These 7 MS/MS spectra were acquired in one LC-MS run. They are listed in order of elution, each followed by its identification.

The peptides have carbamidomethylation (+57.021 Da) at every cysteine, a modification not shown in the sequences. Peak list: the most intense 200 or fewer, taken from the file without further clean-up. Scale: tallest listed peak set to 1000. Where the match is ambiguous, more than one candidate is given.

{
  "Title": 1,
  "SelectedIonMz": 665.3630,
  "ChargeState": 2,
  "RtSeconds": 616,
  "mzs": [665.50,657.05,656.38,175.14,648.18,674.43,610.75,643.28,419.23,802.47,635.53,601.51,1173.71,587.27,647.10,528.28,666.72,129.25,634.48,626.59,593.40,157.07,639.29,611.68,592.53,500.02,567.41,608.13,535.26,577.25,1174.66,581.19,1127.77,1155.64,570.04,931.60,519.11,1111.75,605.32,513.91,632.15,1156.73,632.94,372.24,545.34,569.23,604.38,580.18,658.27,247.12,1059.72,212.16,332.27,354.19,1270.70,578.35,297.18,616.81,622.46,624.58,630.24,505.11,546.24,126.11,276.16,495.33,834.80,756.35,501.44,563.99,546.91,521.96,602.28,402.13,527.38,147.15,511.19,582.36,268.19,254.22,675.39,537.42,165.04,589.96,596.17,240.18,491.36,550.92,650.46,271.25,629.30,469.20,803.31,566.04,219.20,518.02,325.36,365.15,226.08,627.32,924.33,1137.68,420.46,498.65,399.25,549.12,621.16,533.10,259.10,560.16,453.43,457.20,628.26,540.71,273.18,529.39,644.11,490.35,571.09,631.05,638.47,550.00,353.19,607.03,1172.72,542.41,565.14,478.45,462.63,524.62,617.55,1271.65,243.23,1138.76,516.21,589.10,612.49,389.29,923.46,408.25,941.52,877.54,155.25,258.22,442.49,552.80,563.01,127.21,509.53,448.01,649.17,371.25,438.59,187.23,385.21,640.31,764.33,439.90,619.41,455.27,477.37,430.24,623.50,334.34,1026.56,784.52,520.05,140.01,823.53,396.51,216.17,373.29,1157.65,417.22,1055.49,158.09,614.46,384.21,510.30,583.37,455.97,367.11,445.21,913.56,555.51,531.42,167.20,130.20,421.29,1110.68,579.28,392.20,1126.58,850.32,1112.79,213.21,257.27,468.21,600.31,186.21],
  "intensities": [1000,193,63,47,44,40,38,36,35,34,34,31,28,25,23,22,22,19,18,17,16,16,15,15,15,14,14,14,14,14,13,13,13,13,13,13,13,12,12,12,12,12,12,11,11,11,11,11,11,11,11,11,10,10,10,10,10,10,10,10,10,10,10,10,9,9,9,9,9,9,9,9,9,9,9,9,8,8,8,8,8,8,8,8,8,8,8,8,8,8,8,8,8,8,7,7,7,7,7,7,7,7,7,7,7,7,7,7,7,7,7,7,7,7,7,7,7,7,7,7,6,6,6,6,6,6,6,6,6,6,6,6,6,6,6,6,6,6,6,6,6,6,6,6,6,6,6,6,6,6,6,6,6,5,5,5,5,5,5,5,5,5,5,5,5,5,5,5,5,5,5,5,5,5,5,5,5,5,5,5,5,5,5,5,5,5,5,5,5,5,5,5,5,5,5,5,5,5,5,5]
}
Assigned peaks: 175.14 = y1, 276.16 = y2, 389.29 = y3, 490.35 = y4, 674.43 = y6, 802.47 = y7, 1173.71 = y10, 587.27 = y10(2+), 271.25 = b2, 399.25 = b3, 528.28 = b4, 941.52 = b8, 157.07 = y1-18, 784.52 = y7-18, 923.46 = b8-18, 129.25 = a1, 529.39 = b4 13C, 675.39 = y6 13C, 803.31 = y7 13C, 1174.66 = y10 13C
Potential peptides:
1) RNQEKPSTLTR, probability 99%
Error: -3.5 ppm
From protein: Ceramide synthase 6 (CERS6, Q6ZMG9)
Residues whose order the peaks leave open: P6-S7

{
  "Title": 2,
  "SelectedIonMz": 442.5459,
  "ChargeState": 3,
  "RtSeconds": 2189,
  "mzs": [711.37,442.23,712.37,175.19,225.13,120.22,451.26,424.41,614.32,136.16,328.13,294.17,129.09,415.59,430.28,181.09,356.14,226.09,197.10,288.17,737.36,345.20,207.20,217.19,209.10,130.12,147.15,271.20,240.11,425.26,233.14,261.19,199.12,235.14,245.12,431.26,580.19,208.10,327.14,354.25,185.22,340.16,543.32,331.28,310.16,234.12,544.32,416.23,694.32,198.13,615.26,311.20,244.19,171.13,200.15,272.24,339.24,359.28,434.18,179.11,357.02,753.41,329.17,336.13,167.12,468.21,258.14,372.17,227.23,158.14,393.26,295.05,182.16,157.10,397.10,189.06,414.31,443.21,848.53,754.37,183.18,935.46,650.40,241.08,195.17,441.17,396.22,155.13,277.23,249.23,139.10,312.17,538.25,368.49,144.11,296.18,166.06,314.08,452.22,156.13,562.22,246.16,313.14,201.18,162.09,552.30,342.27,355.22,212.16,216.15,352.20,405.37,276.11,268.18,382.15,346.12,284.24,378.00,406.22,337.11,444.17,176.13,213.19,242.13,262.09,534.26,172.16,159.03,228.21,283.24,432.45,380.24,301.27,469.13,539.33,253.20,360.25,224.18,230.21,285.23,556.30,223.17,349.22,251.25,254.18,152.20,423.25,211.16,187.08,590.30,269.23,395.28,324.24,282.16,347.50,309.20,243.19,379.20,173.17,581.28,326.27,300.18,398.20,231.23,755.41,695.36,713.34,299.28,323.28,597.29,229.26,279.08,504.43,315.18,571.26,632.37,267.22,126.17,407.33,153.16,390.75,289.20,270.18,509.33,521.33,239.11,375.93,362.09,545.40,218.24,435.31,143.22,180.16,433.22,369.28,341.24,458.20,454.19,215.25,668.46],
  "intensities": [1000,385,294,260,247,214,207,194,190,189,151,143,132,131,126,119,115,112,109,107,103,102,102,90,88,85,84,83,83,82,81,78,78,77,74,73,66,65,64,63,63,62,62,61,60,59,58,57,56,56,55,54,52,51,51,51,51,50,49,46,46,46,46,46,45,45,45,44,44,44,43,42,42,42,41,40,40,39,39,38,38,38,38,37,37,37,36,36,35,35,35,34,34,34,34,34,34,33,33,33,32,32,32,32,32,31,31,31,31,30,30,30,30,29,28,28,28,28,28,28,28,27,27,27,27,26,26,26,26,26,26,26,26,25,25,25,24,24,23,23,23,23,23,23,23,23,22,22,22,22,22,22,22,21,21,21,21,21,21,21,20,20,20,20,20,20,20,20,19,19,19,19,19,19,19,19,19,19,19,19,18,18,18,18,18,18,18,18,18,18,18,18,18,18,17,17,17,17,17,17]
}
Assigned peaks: 175.19 = y1, 288.17 = y2, 451.26 = y3, 614.32 = y4, 711.37 = y5, 356.14 = y5(2+), 935.46 = y7, 271.20 = y2-17, 136.16 = imm(Y), 452.22 = y3 13C
Potential peptides:
1) ENFSHPYYLR, probability 99%
Error: -3.1 ppm
From protein: Unconventional myosin-XVB (MYO15B, Q96JP2)
Residues whose order the peaks leave open: E1-F3, S4-H5

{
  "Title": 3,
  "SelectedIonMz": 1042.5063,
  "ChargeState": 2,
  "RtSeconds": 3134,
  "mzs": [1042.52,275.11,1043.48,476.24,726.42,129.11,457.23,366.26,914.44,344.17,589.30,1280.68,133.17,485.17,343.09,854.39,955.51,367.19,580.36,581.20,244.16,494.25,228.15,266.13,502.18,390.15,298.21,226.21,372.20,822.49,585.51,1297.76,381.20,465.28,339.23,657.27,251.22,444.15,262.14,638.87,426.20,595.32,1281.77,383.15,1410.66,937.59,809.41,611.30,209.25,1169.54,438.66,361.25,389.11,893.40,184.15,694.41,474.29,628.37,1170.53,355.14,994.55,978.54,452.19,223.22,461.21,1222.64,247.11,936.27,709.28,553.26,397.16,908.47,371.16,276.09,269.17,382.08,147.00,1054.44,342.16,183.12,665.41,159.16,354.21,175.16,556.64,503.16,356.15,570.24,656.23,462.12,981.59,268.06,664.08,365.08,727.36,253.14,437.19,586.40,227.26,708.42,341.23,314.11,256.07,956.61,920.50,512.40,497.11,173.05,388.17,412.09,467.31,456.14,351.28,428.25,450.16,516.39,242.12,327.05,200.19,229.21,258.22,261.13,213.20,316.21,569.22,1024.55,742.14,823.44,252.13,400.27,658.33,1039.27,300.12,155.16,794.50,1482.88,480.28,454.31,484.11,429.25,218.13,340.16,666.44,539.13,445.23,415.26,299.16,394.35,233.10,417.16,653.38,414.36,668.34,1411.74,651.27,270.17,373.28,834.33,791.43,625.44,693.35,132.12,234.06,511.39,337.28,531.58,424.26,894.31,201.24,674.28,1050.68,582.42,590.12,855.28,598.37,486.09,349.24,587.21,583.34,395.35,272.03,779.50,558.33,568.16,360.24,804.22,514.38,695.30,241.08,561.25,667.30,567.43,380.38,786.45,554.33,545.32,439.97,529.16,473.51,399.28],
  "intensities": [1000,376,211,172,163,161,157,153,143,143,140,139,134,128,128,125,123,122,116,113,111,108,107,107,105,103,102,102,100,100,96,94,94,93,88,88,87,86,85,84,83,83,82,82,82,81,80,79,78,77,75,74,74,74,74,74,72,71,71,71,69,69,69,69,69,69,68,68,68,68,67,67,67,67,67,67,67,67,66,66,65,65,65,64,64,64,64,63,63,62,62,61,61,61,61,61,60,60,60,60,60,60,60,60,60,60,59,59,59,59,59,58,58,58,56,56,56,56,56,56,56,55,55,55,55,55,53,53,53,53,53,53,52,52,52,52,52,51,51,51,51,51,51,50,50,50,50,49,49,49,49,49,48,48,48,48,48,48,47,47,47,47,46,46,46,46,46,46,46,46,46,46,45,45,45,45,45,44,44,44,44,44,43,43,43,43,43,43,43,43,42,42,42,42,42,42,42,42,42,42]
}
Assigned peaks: 262.14 = y2, 361.25 = y3, 476.24 = y4, 589.30 = y5, 726.42 = y6, 854.39 = y8, 955.51 = y9, 1169.54 = y11, 1410.66 = y13, 275.11 = b3, 389.11 = b4, 502.18 = b5, 674.28 = b7, 129.11 = y1-18, 244.16 = y2-18, 344.17 = y3-17, 708.42 = y6-18, 371.16 = b4-18, 372.20 = b4-17, 485.17 = b5-17, 657.27 = b7-17, 247.11 = a3, 486.09 = b5-17 13C, 590.12 = y5 13C, 727.36 = y6 13C, 855.28 = y8 13C, 956.61 = y9 13C, 1170.53 = y11 13C, 1411.74 = y13 13C
Potential peptides:
1) GGCNITAIQDVTGAHIDVDK, probability 99%
Error: -1.1 ppm
From protein: Ankyrin repeat and KH domain-containing protein 1 (ANKHD1, Q8IWZ3)
Residues whose order the peaks leave open: G1-C3, T6-A7, I8-Q9, D10-V11, G13-A14, D19-K20

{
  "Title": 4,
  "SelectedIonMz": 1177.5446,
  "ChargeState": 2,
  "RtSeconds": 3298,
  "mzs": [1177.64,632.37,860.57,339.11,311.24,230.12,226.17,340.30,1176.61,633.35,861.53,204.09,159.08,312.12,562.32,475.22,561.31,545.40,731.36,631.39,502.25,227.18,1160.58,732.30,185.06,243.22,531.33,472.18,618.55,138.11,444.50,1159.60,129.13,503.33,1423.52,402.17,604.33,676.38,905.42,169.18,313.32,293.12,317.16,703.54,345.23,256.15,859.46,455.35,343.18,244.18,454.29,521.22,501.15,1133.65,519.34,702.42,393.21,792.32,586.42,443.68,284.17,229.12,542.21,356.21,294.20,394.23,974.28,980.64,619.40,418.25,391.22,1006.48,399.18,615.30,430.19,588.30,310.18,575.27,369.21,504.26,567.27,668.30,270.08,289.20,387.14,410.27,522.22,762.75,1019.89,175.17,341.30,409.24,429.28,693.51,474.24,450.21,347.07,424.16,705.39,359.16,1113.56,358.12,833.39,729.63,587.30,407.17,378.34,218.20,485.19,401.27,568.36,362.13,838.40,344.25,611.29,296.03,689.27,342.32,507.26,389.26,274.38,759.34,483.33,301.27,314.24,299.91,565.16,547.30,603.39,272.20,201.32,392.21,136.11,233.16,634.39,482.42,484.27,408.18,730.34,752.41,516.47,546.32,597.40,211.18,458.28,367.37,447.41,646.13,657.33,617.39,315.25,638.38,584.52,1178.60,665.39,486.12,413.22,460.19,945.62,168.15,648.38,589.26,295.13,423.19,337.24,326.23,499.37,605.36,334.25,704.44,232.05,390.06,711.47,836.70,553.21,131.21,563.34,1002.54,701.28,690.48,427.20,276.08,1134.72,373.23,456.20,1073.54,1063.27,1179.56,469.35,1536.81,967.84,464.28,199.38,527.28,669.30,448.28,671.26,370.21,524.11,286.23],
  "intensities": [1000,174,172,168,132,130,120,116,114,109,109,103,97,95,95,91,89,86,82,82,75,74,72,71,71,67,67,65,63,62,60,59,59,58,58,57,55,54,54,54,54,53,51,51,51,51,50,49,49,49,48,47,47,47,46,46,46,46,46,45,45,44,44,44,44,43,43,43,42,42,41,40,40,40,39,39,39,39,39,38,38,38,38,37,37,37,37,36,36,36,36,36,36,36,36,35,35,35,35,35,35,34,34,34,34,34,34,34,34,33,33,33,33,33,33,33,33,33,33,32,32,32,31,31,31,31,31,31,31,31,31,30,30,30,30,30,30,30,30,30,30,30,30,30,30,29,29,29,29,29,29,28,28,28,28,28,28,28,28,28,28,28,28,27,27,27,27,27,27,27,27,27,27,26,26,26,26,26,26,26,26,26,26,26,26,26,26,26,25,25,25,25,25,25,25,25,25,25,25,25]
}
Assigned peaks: 218.20 = y2, 289.20 = y3, 402.17 = y4, 531.33 = y5, 618.55 = y6, 705.39 = y7, 792.32 = y8, 905.42 = y9, 1006.48 = y10, 632.37 = y12(2+), 1423.52 = y13, 1536.81 = y14, 159.08 = b2, 230.12 = b3, 343.18 = b4, 472.18 = b5, 129.13 = y1-18, 454.29 = b5-18, 131.21 = a2
Potential peptides:
1) SAALEDCALCQETLSSSELAAK, probability 90%
Error: -1.3 ppm
From protein: Lateral signaling target protein 2 homolog (ZFYVE28, Q9HCC9)
Residues whose order the peaks leave open: S1-A2, D6-A8, Q11-E12, A21-K22

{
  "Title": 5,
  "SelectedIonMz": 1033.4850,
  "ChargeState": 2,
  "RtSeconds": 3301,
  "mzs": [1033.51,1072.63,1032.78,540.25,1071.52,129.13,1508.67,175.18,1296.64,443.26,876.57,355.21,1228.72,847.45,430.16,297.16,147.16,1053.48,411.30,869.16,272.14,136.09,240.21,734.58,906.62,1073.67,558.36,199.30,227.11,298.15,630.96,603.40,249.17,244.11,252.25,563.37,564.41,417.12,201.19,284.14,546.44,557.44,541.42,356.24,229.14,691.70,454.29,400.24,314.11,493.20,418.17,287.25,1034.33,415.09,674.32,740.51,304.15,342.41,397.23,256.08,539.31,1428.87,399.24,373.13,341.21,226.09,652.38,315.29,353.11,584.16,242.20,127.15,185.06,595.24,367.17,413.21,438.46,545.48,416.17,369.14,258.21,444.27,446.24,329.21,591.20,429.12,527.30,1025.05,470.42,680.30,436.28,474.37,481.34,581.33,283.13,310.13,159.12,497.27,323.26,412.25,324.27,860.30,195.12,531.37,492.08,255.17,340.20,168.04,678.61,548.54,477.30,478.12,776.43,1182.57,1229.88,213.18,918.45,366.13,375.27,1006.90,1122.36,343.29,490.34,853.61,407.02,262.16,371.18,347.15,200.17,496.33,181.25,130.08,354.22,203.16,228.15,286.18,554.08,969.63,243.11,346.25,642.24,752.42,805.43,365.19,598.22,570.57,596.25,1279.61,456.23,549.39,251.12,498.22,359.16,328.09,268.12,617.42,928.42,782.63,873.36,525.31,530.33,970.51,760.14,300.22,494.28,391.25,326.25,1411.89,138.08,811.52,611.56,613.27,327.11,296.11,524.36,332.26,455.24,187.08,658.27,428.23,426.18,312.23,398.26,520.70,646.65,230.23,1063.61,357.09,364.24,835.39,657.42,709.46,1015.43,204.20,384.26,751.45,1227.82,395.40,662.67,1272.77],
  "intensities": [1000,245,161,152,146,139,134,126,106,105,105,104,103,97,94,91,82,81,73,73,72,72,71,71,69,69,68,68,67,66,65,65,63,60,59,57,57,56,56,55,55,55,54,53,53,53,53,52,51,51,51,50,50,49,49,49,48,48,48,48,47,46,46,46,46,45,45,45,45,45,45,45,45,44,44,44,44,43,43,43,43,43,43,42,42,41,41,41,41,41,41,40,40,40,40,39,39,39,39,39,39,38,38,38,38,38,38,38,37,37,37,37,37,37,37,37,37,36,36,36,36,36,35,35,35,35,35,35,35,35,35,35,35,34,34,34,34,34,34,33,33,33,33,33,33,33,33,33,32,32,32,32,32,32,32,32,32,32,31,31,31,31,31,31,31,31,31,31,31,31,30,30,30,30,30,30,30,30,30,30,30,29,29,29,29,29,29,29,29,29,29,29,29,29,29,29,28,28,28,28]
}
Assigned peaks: 175.18 = y1, 304.15 = y2, 603.40 = y4, 734.58 = y5, 835.39 = y6, 906.62 = y7, 1053.48 = y8, 1182.57 = y9, 1296.64 = y10, 1508.67 = y12, 876.57 = y14(2+), 443.26 = b4, 558.36 = b5, 297.16 = b3-18, 426.18 = b4-17, 540.25 = b5-18, 752.42 = b7-18, 530.33 = a5, 159.12 = imm(W), 444.27 = b4 13C
Potential peptides:
1) KGEKDPDNEFATMWIER, probability 99%
Error: -1.0 ppm
From protein: Dedicator of cytokinesis protein 5 (DOCK5, Q9H7D0)
Residues whose order the peaks leave open: K1-E3, P6-D7, W14-I15

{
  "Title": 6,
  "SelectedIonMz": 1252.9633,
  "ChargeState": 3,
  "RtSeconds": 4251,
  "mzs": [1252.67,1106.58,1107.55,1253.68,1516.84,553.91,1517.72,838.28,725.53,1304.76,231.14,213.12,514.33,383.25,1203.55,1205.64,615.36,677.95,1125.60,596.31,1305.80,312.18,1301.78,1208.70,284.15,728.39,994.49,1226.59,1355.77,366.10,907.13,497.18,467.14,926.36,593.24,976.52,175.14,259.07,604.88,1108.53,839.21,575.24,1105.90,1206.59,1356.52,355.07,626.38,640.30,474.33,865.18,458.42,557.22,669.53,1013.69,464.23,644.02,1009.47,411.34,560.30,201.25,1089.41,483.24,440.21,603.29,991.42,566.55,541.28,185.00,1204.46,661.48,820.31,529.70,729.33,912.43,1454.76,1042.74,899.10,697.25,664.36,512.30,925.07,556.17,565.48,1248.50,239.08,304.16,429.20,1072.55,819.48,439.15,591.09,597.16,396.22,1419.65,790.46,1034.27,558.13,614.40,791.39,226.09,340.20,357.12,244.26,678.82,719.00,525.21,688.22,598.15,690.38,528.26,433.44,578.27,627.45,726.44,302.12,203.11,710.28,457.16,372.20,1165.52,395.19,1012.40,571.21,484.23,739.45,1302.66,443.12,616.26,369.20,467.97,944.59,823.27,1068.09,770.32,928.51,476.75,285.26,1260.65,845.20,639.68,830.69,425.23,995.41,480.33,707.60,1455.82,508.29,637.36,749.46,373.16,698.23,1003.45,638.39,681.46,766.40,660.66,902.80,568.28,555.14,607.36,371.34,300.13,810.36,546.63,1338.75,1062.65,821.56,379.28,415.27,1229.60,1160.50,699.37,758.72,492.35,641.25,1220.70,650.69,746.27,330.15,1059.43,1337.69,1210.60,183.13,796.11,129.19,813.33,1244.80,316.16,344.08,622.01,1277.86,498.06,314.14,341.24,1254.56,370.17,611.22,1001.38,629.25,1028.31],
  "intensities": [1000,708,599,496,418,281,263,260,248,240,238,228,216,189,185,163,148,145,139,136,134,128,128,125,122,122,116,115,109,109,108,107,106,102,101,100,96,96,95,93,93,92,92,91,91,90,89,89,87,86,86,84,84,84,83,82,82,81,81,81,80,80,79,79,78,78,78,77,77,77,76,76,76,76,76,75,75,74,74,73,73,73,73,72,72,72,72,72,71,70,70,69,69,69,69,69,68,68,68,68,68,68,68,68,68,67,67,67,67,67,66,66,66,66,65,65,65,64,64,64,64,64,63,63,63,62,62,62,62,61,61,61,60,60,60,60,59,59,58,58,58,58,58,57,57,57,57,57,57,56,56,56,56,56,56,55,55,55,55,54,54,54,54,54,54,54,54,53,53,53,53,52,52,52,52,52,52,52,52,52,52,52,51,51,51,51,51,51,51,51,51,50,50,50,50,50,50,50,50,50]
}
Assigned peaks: 175.14 = y1, 304.16 = y2, 514.33 = y4, 615.36 = y5, 728.39 = y6, 1009.47 = y9, 1106.58 = y10, 553.91 = y10(2+), 1205.64 = y11, 1304.76 = y12, 1516.84 = y14, 596.31 = b5, 725.53 = b6, 838.28 = b7, 1012.40 = b9, 1125.60 = b10, 1226.59 = b11, 1454.76 = b13, 578.27 = b5-18, 994.49 = b9-18, 1337.69 = b12-18, 568.28 = a5, 597.16 = b5 13C, 616.26 = y5 13C, 726.44 = b6 13C, 839.21 = b7 13C, 995.41 = b9-18 13C, 1107.55 = y10 13C, 1206.59 = y11 13C, 1305.80 = y12 13C, 1338.75 = b12-18 13C, 1455.82 = b13 13C, 1517.72 = y14 13C
Potential peptides:
1) VEHTEELSSITEVVTTEENIPDVVPGSHLTPIER, probability 99%
Error: -1.6 ppm
From protein: Interferon gamma receptor 1 (IFNGR1, P15260)
Residues whose order the peaks leave open: V1-E5, E12-V13, V14-I20, P21-D22, G26-H28, P31-I32

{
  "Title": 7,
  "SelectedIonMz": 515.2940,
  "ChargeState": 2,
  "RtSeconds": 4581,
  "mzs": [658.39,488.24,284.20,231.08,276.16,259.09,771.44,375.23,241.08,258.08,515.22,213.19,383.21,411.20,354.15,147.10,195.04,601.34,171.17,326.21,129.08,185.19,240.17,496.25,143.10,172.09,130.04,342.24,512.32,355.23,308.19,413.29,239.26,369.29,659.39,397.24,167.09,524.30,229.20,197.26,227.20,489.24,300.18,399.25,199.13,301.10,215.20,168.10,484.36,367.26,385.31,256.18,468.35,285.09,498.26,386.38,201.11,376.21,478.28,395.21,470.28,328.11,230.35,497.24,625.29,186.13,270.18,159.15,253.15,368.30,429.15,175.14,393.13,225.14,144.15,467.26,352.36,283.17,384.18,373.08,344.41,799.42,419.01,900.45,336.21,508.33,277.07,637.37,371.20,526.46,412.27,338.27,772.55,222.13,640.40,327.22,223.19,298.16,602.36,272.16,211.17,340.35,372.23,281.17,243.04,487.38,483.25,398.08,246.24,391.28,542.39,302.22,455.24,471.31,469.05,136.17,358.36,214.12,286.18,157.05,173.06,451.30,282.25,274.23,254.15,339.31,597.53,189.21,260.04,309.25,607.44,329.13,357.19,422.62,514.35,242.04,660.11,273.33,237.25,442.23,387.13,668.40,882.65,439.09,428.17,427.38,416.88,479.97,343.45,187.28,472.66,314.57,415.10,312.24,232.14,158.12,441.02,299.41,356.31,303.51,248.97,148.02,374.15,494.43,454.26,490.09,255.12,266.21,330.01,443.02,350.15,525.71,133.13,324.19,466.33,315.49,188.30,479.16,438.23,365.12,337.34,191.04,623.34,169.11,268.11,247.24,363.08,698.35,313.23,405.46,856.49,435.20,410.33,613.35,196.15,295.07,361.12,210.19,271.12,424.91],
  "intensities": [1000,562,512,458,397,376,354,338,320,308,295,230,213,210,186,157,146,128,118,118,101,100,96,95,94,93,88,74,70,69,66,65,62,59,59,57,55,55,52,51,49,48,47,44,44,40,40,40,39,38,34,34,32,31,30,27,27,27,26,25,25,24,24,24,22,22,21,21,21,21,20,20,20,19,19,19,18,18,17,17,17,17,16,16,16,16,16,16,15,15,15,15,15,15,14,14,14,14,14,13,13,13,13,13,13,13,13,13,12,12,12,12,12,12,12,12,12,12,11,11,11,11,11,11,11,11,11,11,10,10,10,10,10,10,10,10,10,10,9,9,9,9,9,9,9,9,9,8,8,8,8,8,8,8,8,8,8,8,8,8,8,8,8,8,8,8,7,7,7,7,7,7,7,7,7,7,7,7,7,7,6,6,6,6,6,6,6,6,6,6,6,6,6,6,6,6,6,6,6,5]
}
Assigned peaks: 147.10 = y1, 276.16 = y2, 375.23 = y3, 488.24 = y4, 601.34 = y5, 658.39 = y6, 771.44 = y7, 259.09 = b2, 429.15 = b4, 129.08 = y1-18, 258.08 = y2-18, 470.28 = y4-18, 241.08 = b2-18, 354.15 = b3-18, 411.20 = b4-18, 524.30 = b5-18, 231.08 = a2, 376.21 = y3 13C, 412.27 = b4-18 13C, 489.24 = y4 13C, 602.36 = y5 13C, 659.39 = y6 13C, 772.55 = y7 13C
Potential peptides:
1) EEIGILVEK, probability 99%
Error: -1.9 ppm
From protein: 26S proteasome regulatory subunit 6B (PSMC4, P43686)
Residues whose order the peaks leave open: none

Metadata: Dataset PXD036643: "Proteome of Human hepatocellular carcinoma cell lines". Organism of origin: Homo sapiens. Proteomic profiling of nine commonly used hepatocellular carcinoma cell lines, with each cell line's digest fractionated by high-pH reversed-phase chromatography into six fractions and analysed by data-dependent LC-MS/MS. The aim is a proteome overview of the cell lines and a spectral library for DIA quantification. The runs here are the six fractions of one replicate of the HCCLM3 cell line. Conditions of this sample: run type: fraction series; strain: HCCLM3; material: cultured cells; health: hepatocellular carcinoma; medium: DMEM with 10% fetal bovine serum; extract: whole-cell lysate tryptic peptides, high-pH reversed-phase fractionated; fraction: 3. Proteolysis was carried out with trypsin. Instrument = Q Exactive HF; fragmentation = HCD. The fragment scans are low resolution (about ±0.5 m/z).